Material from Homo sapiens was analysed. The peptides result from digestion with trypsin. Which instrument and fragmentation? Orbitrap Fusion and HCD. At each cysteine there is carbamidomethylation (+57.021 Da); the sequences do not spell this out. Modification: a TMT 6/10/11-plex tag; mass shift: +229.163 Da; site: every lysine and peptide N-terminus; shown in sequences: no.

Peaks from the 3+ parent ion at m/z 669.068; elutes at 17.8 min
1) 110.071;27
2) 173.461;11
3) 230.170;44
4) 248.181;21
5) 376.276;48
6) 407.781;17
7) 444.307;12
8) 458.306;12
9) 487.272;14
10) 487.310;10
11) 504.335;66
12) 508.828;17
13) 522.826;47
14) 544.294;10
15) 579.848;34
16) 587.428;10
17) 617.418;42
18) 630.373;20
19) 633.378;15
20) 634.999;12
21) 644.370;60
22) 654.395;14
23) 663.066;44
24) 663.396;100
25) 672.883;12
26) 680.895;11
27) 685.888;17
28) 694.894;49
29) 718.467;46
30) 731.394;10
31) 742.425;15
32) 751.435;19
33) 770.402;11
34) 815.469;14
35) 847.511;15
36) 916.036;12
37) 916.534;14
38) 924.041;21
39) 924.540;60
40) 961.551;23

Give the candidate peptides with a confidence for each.
KINTENETLQK
Match probability: 99%
Alternative assignments: nothing close

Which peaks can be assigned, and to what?
y1 +K 376.276 | y2 +Q 504.335 | y3 +L 617.418 | y4 +T 718.467 | y5 +E 847.511 | y6 +N 961.551 | b1 +K 587.428 | b3++ +IN 407.781 | b4++ +T 458.306 | b5++ +E 522.826 | b6++ +N 579.848 | b7++ +E 644.370 | b8++ +T 694.894 | b9++ +L 751.435 | b10++ +Q 815.469 | y2-NH3 487.310 | b8-H2O++ 685.888 | b9-H2O++ 742.425 | parent-H2O+++ 663.066 | parent-NH3+++ 663.396 | tag ion 230.170

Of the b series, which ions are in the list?
b1, b3, b4, b5, b6, b7, b8, b9 and b10.